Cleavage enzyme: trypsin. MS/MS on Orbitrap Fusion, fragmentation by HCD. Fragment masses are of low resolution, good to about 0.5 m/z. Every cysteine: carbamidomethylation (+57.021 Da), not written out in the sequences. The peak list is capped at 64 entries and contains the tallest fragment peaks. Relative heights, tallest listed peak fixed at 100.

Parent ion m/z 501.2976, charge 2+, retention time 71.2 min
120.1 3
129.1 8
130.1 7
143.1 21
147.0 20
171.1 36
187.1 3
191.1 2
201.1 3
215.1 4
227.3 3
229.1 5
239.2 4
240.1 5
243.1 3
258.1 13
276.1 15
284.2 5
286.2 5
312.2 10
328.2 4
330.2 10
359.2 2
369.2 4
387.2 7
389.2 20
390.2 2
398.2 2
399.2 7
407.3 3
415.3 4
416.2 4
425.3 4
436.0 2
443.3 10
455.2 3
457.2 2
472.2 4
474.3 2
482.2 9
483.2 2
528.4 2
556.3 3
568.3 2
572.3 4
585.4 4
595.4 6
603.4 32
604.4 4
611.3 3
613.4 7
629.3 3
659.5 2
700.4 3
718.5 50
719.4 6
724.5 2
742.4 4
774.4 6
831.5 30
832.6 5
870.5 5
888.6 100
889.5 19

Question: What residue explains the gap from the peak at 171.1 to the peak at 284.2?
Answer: The gap equals 113.1 and corresponds to leucine or isoleucine (L/I), which has a residue mass of 113.1.

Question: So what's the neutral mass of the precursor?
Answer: The m/z less the proton mass (1.00728), all multiplied by 2, is 1000.581 Da.

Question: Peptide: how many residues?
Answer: 9 amino acid residues.

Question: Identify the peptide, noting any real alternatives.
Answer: IGLDTLIEK, 99%

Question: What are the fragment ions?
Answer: [(888.6, "y8"), (718.5, "y6"), (171.1, "b2"), (603.4, "y5"), (831.5, "y7"), (143.1, "a2"), (147.0, "y1"), (389.2, "y3"), (889.5, "y8 13C"), (276.1, "y2"), (258.1, "y2-18"), (482.2, "b5-18"), (129.1, "y1-18"), (613.4, "b6"), (399.2, "b4"), (719.4, "y6 13C"), (595.4, "b6-18"), (870.5, "y8-18"), (832.6, "y7 13C"), (284.2, "b3"), (604.4, "y5 13C"), (700.4, "y6-18"), (483.2, "b5-18 13C"), (390.2, "y3 13C")]

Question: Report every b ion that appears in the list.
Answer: b2, b3, b4 and b6.

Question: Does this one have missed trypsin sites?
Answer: None were missed.